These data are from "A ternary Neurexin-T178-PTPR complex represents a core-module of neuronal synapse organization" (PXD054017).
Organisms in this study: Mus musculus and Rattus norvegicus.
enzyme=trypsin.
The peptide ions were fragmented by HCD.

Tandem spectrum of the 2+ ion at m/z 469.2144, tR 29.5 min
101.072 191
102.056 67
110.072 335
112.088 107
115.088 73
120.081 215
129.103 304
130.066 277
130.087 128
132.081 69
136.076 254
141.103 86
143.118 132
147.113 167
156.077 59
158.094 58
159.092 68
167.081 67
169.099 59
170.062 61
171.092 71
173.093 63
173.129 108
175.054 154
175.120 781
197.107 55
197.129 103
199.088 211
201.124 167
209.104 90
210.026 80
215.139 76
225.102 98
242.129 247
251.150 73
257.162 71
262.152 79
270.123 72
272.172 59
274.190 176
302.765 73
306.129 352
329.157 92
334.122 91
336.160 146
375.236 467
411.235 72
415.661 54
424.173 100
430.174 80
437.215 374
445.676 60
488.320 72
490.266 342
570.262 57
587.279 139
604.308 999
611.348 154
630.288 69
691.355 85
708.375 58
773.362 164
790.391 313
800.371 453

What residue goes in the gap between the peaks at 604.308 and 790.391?
Taking the difference yields 186.083, in agreement with tryptophan (W), residue mass 186.079.

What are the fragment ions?
175.120 = y(1)+, 274.190 = y(2)+, 375.236 = y(3)+, 490.266 = y(4)+, 604.308 = y(5)+, 790.391 = y(6)+, 334.122 = b(2)+, 158.094 = y(1)-NH3+, 257.162 = y(2)-NH3+, 587.279 = y(5)-NH3+, 773.362 = y(6)-NH3+, 270.123 = b(2)-CH4SO+, 306.129 = a(2)+, 437.215 = parent-CH4SO++, 112.088 = imm R-NH3, 159.092 = imm W

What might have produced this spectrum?
M[Oxidation]WNDTVR 99%

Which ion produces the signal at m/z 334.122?
Ion: b(2)+. m/z: 334.122. Corresponds to the first 2 residues (MW), charge 1+.

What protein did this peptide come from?
Adhesion G protein-coupled receptor L3 (Adgrl3, Q80TS3, Mus musculus), residues 1245 to 1251 (shared; other genes: 6).

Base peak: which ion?
That's y(5)+ at m/z 604.308, in other words the last 5 residues (NDTVR), charge 1+.